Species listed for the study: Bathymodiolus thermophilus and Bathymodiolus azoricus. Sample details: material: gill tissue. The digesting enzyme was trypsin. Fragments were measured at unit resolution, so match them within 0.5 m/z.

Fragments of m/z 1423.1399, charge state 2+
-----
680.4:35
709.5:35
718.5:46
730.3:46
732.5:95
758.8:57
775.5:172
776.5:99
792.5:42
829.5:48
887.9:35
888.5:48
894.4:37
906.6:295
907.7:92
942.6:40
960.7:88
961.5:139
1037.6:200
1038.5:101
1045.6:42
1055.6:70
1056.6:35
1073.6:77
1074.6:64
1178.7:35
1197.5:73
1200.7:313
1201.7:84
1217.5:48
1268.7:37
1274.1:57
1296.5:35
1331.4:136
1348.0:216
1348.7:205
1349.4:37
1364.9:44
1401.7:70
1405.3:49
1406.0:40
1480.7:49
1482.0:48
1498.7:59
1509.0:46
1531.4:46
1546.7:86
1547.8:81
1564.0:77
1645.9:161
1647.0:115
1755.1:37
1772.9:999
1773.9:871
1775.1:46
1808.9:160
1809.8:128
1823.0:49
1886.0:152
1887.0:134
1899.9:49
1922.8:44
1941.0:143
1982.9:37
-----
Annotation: 718.5 [y6], 775.5 [y7 +G], 906.6 [y8 +M], 1037.6 [y9 +M], 1200.7 [y10 +Y], 1546.7 [y13 +QAF], 1772.9 [y15 +PE], 1886.0 [y16 +L], 1331.4 [y23^2], 730.3 [b7], 960.7 [b9 +DD], 1073.6 [b10 +L], 1498.7 [b14], 1645.9 [b15 +F], 1808.9 [b16 +Y], 888.5 [y8-H2O], 1401.7 [y12-NH3], 829.5 [y14-H2O^2], 1982.9 [y17-H2O], 942.6 [b9-H2O], 1055.6 [b10-H2O], 1480.7 [b14-H2O], 1045.6 [a10], 776.5 [y7 isotope], 907.7 [y8 isotope], 1038.5 [y9 isotope], 1074.6 [b10 isotope], 1201.7 [y10 isotope], 1547.8 [y13 isotope], 1647.0 [b15 isotope], 1773.9 [y15 isotope], 1809.8 [b16 isotope], 1887.0 [y16 isotope]
Hits:
1. AILDGEMDDLPEQAFYMMGSIDEVR (high, 99%)
Modifications: none
Formula: C122H189N29O43S3
Monoisotopic mass: 2844.2656 Da
Error: -0.1 ppm
Explained intensity: 72%
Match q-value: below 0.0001
Neutral mass: 2844.265 Da
Order not fixed by the main ion series: A1-I2, L3-M7, P11-E12, Q13-A14, S20-R25